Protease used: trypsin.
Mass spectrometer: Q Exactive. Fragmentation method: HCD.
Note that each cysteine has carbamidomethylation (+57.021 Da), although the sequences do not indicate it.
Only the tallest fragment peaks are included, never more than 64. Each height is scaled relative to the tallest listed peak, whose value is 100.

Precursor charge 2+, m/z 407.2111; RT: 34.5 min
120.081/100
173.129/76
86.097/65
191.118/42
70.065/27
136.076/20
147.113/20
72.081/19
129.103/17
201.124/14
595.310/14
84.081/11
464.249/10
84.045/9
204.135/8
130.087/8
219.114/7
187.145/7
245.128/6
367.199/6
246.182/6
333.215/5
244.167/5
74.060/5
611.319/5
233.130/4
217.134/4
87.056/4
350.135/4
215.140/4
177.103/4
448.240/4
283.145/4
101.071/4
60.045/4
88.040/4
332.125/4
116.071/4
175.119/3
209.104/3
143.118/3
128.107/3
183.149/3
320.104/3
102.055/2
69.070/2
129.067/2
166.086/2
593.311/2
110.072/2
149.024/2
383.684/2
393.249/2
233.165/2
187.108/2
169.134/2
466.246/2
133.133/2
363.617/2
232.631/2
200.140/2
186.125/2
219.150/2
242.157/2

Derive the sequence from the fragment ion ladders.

The precursor at m/z 407.2111 with charge 2+ has a neutral mass of 812.408 Da.

y series, read from the C-terminus, starting from water plus a proton (19.018):
y1 147.113: +128.095 = K
y2 246.182: +99.069 = V
y3 333.215: +87.033 = S
y4 448.240: +115.025 = D
y5 595.310: +147.070 = F
Taking the last y ion from MH+ leaves 218.10 = a gap that could be A + F

Partial sequence: [218.10 Da]FDSVK.

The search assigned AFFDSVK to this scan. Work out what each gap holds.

218.10: AF, 218.106 by calculation
Whole peptide: calculated 812.407 Da, measured 812.408.

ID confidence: confident
Fragment ions: immonium S = 60.05, immonium V = 72.08, immonium K-NH3 = 84.08, immonium D = 88.04, immonium F = 120.08, y1-H2O = 129.10, y1-NH3 = 130.09, y1 = 147.11, a2 = 191.12, b2 = 219.11, y2 = 246.18, int(FDS-H2O) = 332.13, y3 = 333.22, int(FDS) = 350.14, y4 = 448.24, y5 = 595.31